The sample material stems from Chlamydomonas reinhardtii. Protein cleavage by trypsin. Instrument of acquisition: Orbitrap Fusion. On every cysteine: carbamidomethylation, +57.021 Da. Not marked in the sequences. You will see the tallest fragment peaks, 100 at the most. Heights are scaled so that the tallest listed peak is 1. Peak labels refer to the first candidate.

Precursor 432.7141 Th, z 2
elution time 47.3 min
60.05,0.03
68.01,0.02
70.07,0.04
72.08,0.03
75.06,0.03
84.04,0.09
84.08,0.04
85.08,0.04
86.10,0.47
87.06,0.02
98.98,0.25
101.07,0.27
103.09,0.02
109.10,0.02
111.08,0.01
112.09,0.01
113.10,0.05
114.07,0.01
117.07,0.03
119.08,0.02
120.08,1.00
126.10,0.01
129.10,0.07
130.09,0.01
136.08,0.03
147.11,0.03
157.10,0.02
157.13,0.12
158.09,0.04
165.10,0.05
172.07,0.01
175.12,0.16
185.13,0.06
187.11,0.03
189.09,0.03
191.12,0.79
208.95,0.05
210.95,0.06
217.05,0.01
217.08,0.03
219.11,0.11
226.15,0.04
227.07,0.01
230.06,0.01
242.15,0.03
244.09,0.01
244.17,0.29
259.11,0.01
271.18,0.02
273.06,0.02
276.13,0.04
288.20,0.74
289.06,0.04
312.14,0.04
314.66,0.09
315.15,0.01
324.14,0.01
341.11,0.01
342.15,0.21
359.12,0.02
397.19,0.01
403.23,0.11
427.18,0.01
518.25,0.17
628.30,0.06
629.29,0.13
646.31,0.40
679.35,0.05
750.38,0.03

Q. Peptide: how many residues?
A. 7 residues in total.

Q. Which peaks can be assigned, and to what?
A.
y1 +R: 175.12
y2 +I: 288.20
y3 +D: 403.23
y4 +D: 518.25
y5 +Q: 646.31
y6^2 +F: 397.19
b2 +AF: 219.11
y1-NH3: 158.09
y2-NH3: 271.18
y5-H2O: 628.30
y5-NH3: 629.29
y5-H2O^2: 314.66
a2: 191.12
QD internal: 244.09
FQ internal: 276.13
QDD internal: 359.12
Imm-Q-NH3: 84.04
Imm-L/I: 86.10
Imm-Q: 101.07
Imm-R-NH3: 112.09
Imm-F: 120.08

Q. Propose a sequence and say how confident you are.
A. AFQDDIR - 99%

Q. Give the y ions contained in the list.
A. y1, y2, y3, y4, y5 and y6.

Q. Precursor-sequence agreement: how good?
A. The m/z calculates to 432.7141, so the error is -0.1 ppm.

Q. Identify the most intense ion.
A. The ion observed at m/z 120.08 is Imm-F. It represents the immonium ion of phenylalanine.

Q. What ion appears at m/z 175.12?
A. m/z 175.12 is y1: the last residue (R), charge 1+.